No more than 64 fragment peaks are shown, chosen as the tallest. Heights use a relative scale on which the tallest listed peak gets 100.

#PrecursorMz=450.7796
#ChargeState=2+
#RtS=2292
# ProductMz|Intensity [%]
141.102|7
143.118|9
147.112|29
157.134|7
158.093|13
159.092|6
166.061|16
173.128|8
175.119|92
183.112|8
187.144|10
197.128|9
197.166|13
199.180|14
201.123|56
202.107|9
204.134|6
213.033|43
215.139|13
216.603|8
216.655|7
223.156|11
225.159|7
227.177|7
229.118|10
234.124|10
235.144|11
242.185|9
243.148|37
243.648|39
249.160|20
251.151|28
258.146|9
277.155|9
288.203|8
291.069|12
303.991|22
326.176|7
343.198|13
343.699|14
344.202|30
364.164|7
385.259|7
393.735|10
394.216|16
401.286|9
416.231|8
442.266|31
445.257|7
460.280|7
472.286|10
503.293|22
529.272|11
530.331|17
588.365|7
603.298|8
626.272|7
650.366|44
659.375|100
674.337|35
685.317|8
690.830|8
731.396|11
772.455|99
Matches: {"KLEELIR": 0.65, "KLEEILR": 0.35}
Precursor neutral mass: 899.545 Da
Annotated peaks for the first candidate: 158.093 is y1-NH3; 175.119 is y1; 225.159 is b2-NH3; 242.185 is b2; 288.203 is y2; 401.286 is y3; 442.266 is prec-NH3^2; 530.331 is y4; 659.375 is y5; 772.455 is y6

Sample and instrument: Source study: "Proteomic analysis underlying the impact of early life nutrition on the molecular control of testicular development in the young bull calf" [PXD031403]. Organism(s): Bos taurus. Sample details: material: testes parenchyma. The peptides result from digestion with trypsin. Setup: Q Exactive, HCD.